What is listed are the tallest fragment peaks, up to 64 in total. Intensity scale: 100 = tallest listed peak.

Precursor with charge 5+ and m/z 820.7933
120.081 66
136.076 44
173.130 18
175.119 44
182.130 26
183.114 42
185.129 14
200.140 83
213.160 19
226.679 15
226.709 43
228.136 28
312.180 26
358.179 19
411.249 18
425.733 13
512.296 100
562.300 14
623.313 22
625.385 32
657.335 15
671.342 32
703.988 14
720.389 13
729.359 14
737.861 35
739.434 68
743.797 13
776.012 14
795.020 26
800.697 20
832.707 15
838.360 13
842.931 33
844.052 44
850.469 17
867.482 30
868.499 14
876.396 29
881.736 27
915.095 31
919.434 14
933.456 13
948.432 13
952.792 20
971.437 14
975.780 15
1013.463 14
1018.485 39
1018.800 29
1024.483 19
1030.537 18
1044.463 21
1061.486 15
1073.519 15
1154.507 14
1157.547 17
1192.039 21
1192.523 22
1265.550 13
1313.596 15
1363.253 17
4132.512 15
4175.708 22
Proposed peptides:
  QVFAENKDEIALVLFGTDGTDNPLSGGDQYQNITVHR + a potassium ion in place of a proton (+37.956 Da) (site open) [40%]
  anything else [60%]
What each peak is: 120.081 = F immonium; 136.076 = Y immonium; 175.119 = y(1); 185.129 = internal IA; 200.140 = a(2); 213.160 = internal LV; 228.136 = b(2); 312.180 = y(2); 358.179 = b(3)-NH3; 411.249 = y(3); 425.733 = y(7)-NH3(2+); 512.296 = y(4); 562.300 = y(15)(3+); 623.313 = b(11)(2+); 625.385 = y(5); 671.342 = b(12)-NH3(2+); 720.389 = b(13)-H2O(2+); 729.359 = y(13)-NH3(2+); 737.861 = y(13)(2+); 739.434 = y(6); 776.012 = y(21)(3+); 795.020 = y(22)(3+); 842.931 = y(15)(2+); 844.052 = y(23)(3+); 850.469 = y(7)-NH3; 867.482 = y(7); 881.736 = y(24)(3+); 1030.537 = y(8); 1044.463 = b(9)-NH3; 1061.486 = b(9); 1154.507 = y(21)-H2O(2+); 1157.547 = b(10)-NH3; 1192.039 = y(22)(2+); 1265.550 = y(23)(2+); 1313.596 = y(24)-NH3(2+)

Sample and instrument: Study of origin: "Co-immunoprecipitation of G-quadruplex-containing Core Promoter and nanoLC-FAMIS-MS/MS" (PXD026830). Taxonomy: Homo sapiens. The study asks how G-quadruplex structures in core promoter DNA influence transcription by identifying nuclear proteins that bind a biotin-labeled G4-forming core promoter DNA. Pull-downs with HEK293T nuclear extract were done with or without the G4-stabilizing ligand TMPyP4 (20 µM). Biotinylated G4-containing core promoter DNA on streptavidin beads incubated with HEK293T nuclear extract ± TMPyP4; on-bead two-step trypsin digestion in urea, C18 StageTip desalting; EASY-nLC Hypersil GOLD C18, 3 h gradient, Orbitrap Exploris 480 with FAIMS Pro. Experimental condition: strain: HEK293T; material: nuclear extract; extract: pull-down with biotinylated G4-containing core promoter DNA; treatment: vehicle (DMSO). The digesting enzyme was trypsin. Setup: Orbitrap Exploris 480, HCD.